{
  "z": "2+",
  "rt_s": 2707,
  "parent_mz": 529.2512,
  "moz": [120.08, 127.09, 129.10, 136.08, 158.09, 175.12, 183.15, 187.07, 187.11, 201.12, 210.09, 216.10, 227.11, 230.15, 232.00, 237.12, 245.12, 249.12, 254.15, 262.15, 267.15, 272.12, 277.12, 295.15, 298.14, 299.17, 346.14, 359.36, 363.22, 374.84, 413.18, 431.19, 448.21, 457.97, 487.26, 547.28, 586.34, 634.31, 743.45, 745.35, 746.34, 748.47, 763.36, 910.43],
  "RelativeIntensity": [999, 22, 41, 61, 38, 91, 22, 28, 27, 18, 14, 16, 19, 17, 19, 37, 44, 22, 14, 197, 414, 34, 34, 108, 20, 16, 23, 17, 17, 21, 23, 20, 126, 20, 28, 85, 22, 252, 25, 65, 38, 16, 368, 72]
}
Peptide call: FFESVGESR (very strong)
Explained intensity: 84%; Bond coverage: 7 of 8; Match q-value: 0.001; From protein: Dynein heavy chain, cytoplasmic (PTSG_06350, F2UCN3); Position in protein: 1101-1109; Organism: Salpingoeca rosetta
Ion assignments: 120.08: imm F | 158.09: y1-NH3 | 175.12: y1 | 187.07: internal GE | 187.11: internal SV | 216.10: y4-NH3++ | 245.12: y2-NH3 | 249.12: internal FE-CO | 262.15: y2 | 267.15: a2 | 277.12: internal FE | 295.15: b2 | 431.19: y4-NH3 | 448.21: y4 | 547.28: y5 | 634.31: y6 | 745.35: y7-H2O | 746.34: y7-NH3 | 763.36: y7 | 910.43: y8

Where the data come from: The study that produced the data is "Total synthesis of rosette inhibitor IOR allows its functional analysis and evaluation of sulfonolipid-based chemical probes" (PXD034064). Digestion was done with trypsin.